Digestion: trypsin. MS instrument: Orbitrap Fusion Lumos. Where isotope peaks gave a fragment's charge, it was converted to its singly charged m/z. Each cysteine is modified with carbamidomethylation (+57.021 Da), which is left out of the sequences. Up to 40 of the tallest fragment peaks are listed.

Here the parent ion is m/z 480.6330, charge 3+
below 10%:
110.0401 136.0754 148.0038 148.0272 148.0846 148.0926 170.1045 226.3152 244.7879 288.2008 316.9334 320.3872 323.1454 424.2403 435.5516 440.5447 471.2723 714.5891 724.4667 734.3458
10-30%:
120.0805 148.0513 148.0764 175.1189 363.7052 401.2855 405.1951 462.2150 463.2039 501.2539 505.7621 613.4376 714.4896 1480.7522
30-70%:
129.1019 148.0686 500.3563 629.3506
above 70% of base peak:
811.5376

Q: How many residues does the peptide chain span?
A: Number of residues: 12.

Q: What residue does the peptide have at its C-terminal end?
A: Arginine, symbol R.

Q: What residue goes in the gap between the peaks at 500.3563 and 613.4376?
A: Subtraction gives 113.0813, which matches the residue mass of leucine or isoleucine (L/I) (113.0841).

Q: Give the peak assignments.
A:
  175.1189 y1
  288.2008 y2
  401.2855 y3
  500.3563 y4
  613.4376 y5
  714.4896 y6
  811.5376 y7
  501.2539 b4
  629.3506 b5
  363.7052 b6(2+)

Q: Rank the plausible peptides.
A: GRTWKPTLVILR, probability 99%

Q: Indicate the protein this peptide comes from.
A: Actin-related protein 2/3 complex subunit 1B (Arpc1b, Q9WV32), residues 83 to 94 (not unique: other genes encoding it, 1).

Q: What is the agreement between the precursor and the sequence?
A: Calc. m/z 480.6330, error -0.1 ppm.